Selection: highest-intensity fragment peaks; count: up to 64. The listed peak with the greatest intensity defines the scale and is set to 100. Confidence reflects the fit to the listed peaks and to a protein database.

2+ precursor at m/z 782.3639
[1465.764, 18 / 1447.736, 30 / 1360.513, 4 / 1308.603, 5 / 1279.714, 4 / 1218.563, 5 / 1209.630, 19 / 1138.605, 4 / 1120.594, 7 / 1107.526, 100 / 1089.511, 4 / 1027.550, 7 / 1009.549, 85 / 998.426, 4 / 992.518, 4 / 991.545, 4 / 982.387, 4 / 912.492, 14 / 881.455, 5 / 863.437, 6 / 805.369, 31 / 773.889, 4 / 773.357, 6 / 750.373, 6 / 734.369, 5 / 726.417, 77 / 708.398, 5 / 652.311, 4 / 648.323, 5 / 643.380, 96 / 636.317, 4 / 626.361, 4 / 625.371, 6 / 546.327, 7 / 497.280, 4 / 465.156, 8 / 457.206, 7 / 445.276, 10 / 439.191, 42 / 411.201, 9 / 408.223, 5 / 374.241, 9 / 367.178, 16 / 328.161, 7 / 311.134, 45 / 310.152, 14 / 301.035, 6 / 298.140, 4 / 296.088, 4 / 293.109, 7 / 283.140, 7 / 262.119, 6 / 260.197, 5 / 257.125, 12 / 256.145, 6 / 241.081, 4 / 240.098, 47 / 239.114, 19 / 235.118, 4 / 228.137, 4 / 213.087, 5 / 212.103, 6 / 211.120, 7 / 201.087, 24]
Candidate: QQAEPWT[Phospho]PTANLK
Probability correct: 99%
Modified residues: phosphorylation on T7; Chemical formula: C66H103N18O24P; Mass error: +0.1 ppm; Cleavages seen: 8 of 12; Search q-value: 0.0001; Residues whose order the peaks leave open: P5-T7, L12-K13
Fragment ions:
[1465.764, 18 (unknown) / 1447.736, 30 (unknown) / 1360.513, 4 (unknown) / 1308.603, 5 (unknown) / 1279.714, 4 (unknown) / 1218.563, 5 (y10-H2O) / 1209.630, 19 (y11-H3PO4) / 1138.605, 4 (unknown) / 1120.594, 7 (unknown) / 1107.526, 100 (y9) / 1089.511, 4 (y9-H2O) / 1027.550, 7 (unknown) / 1009.549, 85 (y9-H3PO4) / 998.426, 4 (unknown) / 992.518, 4 (unknown) / 991.545, 4 (unknown) / 982.387, 4 (unknown) / 912.492, 14 (y8-H3PO4) / 881.455, 5 (unknown) / 863.437, 6 (unknown) / 805.369, 31 (unknown) / 773.889, 4 (unknown) / 773.357, 6 (p-H2O++) / 750.373, 6 (unknown) / 734.369, 5 (unknown) / 726.417, 77 (y7-H3PO4) / 708.398, 5 (unknown) / 652.311, 4 (unknown) / 648.323, 5 (unknown) / 643.380, 96 (y6) / 636.317, 4 (unknown) / 626.361, 4 (unknown) / 625.371, 6 (y6-H2O) / 546.327, 7 (y5) / 497.280, 4 (unknown) / 465.156, 8 (internal PWT[Phospho]) / 457.206, 7 (b4) / 445.276, 10 (y4) / 439.191, 42 (b4-H2O) / 411.201, 9 (unknown) / 408.223, 5 (unknown) / 374.241, 9 (y3) / 367.178, 16 (unknown) / 328.161, 7 (b3) / 311.134, 45 (b3-NH3) / 310.152, 14 (b3-H2O) / 301.035, 6 (unknown) / 298.140, 4 (internal AEP) / 296.088, 4 (unknown) / 293.109, 7 (unknown) / 283.140, 7 (unknown) / 262.119, 6 (unknown) / 260.197, 5 (y2) / 257.125, 12 (b2) / 256.145, 6 (unknown) / 241.081, 4 (unknown) / 240.098, 47 (b2-NH3) / 239.114, 19 (b2-H2O) / 235.118, 4 (unknown) / 228.137, 4 (internal NL) / 213.087, 5 (unknown) / 212.103, 6 (unknown) / 211.120, 7 (unknown) / 201.087, 24 (internal AE)]

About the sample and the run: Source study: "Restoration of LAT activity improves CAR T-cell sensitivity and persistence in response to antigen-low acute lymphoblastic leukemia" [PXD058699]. The sample derives from Homo sapiens. Proteolysis: trypsin. Acquired on Q Exactive HF-X. Fragments with a clear isotope pattern were recalculated as singly charged ions.